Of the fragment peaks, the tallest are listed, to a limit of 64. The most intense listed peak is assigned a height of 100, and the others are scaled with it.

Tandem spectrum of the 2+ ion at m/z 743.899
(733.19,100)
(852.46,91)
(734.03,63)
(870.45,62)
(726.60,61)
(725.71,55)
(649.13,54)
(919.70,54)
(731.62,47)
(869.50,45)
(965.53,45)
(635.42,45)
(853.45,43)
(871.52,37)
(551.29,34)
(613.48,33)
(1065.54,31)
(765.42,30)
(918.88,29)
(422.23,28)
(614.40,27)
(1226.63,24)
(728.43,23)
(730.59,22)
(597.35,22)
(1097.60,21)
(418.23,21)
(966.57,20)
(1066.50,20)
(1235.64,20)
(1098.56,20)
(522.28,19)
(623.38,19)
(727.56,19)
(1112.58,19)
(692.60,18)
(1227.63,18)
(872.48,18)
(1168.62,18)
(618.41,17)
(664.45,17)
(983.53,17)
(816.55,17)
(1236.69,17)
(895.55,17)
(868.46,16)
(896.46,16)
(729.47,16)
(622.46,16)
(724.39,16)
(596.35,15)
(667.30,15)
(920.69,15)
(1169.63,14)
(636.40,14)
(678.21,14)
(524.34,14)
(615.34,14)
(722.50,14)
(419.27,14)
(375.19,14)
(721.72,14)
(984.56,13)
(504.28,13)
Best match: LFNFLSTIESSTK
Reliability: 0.90
Modified residues: none | Chemical formula: C68H107N15O22 | Bond coverage: 8 of 12 | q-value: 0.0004 | Stretches of unproven order: L1-F2, S10-K13
Annotation:
422.23,y4
551.29,y5
664.45,y6
765.42,y7
852.46,y8
965.53,y9
1112.58,y10
1226.63,y11
375.19,b3
522.28,b4
635.42,b5
722.50,b6
1065.54,b9
504.28,b4-H2O
618.41,b5-NH3
636.40,b5 M+1
853.45,y8 M+1
966.57,y9 M+1
1066.50,b9 M+1
1227.63,y11 M+1

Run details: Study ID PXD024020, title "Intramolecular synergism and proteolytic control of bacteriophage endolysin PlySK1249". Species in the dataset: Streptococcus agalactiae FSL S3-026 and Streptococcus dysgalactiae subsp. equisimilis SK1249. The study examines how the multidomain architecture of the Streptococcus dysgalactiae phage endolysin PlySK1249 (amidase, LysM binding and CHAP endopeptidase domains) contributes to lysis and how host cell wall proteases cleave it. LC-MS/MS was used for three purposes: peptidoglycan digests from the full enzyme and truncated constructs, gel bands of proteolysed endolysin, and size-exclusion fractions of a cell wall protein extract, to identify the proteases. Digestion protease: trypsin. Fragment tolerance: 0.5 m/z.